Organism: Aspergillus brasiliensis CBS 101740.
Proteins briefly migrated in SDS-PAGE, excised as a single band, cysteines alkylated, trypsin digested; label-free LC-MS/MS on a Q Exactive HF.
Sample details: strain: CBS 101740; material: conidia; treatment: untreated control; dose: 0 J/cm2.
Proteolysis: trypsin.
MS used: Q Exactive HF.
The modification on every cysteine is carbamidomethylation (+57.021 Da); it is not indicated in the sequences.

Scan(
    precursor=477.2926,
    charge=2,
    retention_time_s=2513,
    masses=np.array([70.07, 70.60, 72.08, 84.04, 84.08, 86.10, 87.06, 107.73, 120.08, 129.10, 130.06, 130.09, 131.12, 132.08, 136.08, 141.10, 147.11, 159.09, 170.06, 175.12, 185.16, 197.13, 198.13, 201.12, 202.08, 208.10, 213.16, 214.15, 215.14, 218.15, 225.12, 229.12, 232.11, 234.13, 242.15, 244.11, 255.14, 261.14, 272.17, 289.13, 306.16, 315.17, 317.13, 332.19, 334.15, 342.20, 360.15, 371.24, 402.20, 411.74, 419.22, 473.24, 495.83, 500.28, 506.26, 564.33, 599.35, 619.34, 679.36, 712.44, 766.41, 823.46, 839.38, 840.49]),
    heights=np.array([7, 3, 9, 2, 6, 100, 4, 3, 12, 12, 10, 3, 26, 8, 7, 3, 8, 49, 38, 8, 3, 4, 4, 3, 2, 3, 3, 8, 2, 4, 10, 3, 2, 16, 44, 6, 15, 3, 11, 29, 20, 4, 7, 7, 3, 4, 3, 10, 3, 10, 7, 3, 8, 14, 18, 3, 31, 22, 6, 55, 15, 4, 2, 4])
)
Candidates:
#1 IQIVEVPR | very strong, 99%
Molecular formula: C43H76N12O12; Precursor mass error: +0.1 ppm; Explained intensity: 48%; Backbone bonds with an ion: 7 of 7; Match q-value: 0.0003; Organism: Aspergillus brasiliensis; Observed mass: 952.571 Da; Residues the ladder does not order: none
Matched peaks: 175.12 y1 | 272.17 y2 | 371.24 y3 | 500.28 y4 | 599.35 y5 | 712.44 y6 | 840.49 y7 | 242.15 b2 | 255.14 y2-NH3 | 823.46 y7-NH3 | 411.74 y7-H2O++ | 225.12 b2-NH3 | 214.15 a2 | 185.16 int(IV-CO) | 197.13 int(VP) | 201.12 int(VE-CO) | 213.16 int(IV) | 229.12 int(VE) | 342.20 int(IVE) | 70.07 imm(P) | 72.08 imm(V) | 84.04 imm(E-H2O) | 86.10 imm(L/I)